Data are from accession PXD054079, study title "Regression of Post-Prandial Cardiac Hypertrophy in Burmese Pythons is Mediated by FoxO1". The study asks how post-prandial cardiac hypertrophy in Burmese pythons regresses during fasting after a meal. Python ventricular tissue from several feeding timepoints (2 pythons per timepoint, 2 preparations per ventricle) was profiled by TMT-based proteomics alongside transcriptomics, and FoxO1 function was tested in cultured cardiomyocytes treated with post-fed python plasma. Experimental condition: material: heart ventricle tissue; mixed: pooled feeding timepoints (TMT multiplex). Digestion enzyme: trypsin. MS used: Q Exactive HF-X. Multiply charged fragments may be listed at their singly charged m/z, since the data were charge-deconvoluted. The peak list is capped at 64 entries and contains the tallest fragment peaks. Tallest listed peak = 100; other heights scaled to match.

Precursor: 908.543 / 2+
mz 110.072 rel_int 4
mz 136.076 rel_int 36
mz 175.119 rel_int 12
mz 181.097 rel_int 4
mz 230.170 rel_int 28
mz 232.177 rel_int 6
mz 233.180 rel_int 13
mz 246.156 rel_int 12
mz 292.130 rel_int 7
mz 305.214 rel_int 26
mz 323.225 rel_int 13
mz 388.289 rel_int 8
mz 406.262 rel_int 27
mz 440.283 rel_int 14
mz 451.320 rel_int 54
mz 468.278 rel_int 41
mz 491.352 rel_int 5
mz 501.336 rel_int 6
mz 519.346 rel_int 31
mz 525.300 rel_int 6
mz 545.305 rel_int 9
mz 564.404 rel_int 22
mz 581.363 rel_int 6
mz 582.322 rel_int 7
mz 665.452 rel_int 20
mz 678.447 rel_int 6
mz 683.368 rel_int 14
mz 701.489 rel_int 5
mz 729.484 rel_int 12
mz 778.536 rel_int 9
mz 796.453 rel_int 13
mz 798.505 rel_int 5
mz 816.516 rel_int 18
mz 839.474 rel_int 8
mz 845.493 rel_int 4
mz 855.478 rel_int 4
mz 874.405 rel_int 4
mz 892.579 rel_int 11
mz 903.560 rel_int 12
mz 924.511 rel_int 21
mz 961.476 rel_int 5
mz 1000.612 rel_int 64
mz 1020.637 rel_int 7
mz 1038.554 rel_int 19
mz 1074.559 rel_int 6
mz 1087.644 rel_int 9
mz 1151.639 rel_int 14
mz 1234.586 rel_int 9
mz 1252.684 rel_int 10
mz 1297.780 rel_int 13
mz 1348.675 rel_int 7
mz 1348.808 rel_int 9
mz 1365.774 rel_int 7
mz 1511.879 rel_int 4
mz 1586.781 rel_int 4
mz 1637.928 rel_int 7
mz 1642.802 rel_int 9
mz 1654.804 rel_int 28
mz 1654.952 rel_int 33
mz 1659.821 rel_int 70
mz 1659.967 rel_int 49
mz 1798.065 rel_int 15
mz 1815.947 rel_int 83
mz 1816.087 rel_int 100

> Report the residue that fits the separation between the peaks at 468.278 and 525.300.
The step is 57.022; glycine (G) has residue mass 57.021 and matches it.

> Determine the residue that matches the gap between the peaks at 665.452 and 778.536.
The gap comes to 113.084. The residue that fits is leucine or isoleucine (L/I), residue mass 113.084.

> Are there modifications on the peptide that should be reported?
Yes. On the peptide: a TMTpro tag on the N-terminus and a TMTpro tag on K11.

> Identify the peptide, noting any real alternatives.
[TMTpro]-YGGTLQNLTLK[TMTpro]
P(correct): 0.99
Next best: none

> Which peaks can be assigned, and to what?
1816.09 parent+
451.32 y1+
468.28 b1+
136.08 imm. Y
305.21 cleaved tag
564.40 y2+
924.51 b6+
665.45 y3+
1038.55 b7+
440.28 a1+
683.37 b4+
1151.64 b8+
796.45 b5+
892.58 y5+
1252.68 b9+
1348.81 y10+
778.54 y4+
1020.64 y6+
582.32 b3+
1365.77 b10+
525.30 b2+

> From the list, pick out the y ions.
y1, y2, y3, y4, y5, y6 and y10.